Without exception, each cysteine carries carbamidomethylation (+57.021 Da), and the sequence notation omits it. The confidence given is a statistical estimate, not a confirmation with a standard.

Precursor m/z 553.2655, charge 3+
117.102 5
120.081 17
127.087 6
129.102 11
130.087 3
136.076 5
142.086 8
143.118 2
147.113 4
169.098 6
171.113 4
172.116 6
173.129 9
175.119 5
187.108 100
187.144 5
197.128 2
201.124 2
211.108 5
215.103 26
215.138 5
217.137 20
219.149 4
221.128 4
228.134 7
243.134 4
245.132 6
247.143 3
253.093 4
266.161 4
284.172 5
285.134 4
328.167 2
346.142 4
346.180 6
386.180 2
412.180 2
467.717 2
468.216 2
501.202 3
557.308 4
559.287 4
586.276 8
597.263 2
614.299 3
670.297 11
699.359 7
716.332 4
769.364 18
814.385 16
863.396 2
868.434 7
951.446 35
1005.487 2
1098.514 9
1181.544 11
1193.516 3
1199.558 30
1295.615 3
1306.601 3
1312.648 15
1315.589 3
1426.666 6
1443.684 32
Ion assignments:
- a2, 187.108
- y8, 951.446
- y12, 1443.684
- y10, 1199.558
- b2, 215.103
- internal MI-CO, 217.137
- Imm-F, 120.081
- y7, 814.385
- y11, 1312.648
- y10-H2O, 1181.544
- y1-H2O, 129.102
- y9, 1098.514
- y5, 586.276
- y6, 699.359
- y12-NH3, 1426.666
- internal MIT, 346.180
- internal MI, 245.132
- internal IT, 215.138
- internal IT-CO, 187.144
- y2, 284.172
- y1, 147.113
- y2-H2O, 266.161
- b3, 346.142
- internal LG, 171.113
- internal HD, 253.093
- internal FH, 285.134
- y1-NH3, 130.087
- y11-NH3, 1295.615
- internal IT-H2O, 197.128
- internal LG-CO, 143.118
- y8-NH3 2+ M+1, 468.216
- internal TFH, 386.180
- internal MIT-H2O, 328.167
- y8-NH3 2+, 467.717
Leading candidate: DVMITFHDLGMNHK - 99%
Modified residues: none
Molecular formula: C72H112N20O21S2
Calculated mass: 1656.7752 Da
Precursor error: -0.3 ppm
Share of listed intensity explained: 74%
Bonds covered: 10 of 13
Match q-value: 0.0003
Stretches of unproven order: D1-V2, G10-N12

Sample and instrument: Species: Nematostella vectensis. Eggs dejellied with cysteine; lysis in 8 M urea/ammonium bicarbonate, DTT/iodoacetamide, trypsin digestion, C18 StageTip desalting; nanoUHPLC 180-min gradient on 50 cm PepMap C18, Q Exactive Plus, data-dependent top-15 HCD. Protein cleavage by trypsin. Fragments with a clear isotope pattern were recalculated as singly charged ions.